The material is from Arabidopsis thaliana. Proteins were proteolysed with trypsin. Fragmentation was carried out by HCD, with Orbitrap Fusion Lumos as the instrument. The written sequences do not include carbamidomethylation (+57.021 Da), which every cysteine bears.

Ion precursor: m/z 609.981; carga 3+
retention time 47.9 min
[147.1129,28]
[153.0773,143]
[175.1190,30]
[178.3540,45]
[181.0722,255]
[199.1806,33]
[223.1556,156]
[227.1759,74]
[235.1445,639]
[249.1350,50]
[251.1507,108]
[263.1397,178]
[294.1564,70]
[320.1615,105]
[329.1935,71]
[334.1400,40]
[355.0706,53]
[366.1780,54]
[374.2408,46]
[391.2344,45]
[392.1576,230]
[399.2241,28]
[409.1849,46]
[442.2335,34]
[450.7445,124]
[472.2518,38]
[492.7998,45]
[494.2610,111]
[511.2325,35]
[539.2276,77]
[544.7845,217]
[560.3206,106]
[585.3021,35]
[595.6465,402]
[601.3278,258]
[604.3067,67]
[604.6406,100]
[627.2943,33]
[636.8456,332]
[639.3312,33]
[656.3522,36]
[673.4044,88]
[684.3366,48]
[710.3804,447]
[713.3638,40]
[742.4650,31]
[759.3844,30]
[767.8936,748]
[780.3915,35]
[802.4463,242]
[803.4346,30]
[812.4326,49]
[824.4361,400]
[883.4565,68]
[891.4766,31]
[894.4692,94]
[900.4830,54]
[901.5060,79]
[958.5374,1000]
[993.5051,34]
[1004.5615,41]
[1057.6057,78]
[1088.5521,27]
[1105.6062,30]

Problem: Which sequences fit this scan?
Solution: [Carbamyl]-HIDFALTSPFGGGRPGR
Confidence: 0.85

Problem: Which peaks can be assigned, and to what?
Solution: 153.0773 -> a1, 175.1190 -> y1, 181.0722 -> b1, 294.1564 -> b2, 329.1935 -> y3, 334.1400 -> int(DFA), 399.2241 -> int(LTSP), 409.1849 -> b3, 442.2335 -> y9-NH3²⁺, 450.7445 -> y9²⁺, 494.2610 -> y10²⁺, 544.7845 -> y11²⁺, 601.3278 -> y12²⁺, 604.3067 -> prec-NH3³⁺, 604.6406 -> prec-NH3³⁺+i, 627.2943 -> b5, 636.8456 -> y13²⁺, 639.3312 -> y7-NH3, 710.3804 -> y14²⁺, 759.3844 -> y15-NH3²⁺, 767.8936 -> y15²⁺, 803.4346 -> y8, 824.4361 -> y16²⁺, 883.4565 -> y9-NH3, 900.4830 -> y9, 1088.5521 -> y11

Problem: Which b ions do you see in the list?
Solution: b1, b2, b3 and b5.

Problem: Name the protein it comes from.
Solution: Small ribosomal subunit protein uS4z (RPS9B, Q9LXG1), residues 157 to 173.

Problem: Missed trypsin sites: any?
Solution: None.